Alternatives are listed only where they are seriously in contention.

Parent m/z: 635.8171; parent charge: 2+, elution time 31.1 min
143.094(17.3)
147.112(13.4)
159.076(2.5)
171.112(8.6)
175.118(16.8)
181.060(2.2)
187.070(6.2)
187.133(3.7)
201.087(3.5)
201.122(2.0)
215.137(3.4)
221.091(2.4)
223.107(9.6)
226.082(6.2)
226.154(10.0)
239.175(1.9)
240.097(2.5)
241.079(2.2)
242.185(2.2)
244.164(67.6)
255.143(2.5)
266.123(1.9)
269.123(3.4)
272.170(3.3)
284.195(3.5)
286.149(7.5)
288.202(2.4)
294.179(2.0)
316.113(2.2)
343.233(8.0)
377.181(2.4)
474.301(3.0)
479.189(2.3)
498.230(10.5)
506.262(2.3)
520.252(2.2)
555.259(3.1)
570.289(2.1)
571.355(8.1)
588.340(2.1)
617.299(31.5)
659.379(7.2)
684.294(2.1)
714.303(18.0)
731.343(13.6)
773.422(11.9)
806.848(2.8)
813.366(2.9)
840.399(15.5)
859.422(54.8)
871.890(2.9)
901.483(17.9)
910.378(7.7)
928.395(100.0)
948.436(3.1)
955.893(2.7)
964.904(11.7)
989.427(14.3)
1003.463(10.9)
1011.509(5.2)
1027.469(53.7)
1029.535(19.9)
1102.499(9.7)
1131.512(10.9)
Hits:
- ERPDSEVDVPK (very high)
Modified residues: none; Cleavages seen: 7 of 10
Peak assignments:
147.112: y1+
244.164: y2+
343.233: y3+
286.149: b2+
498.230: b4+
714.303: b6+
813.366: b7+
928.395: b8+
1027.469: b9+
226.154: y2-H2O+
269.123: b2-NH3+
910.378: b8-H2O+
Another precursor seems to contribute: NQQQNANSVLR, 2+, precursor 636.33. Ions: y1+ 175.118, y2+ 288.202, y4+ 474.301, y5+ 588.340, y6+ 659.379, y7+ 773.422, y8+ 901.483, y9+ 1029.535

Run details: Derived from Arabidopsis thaliana. The enzyme used for digestion was trypsin.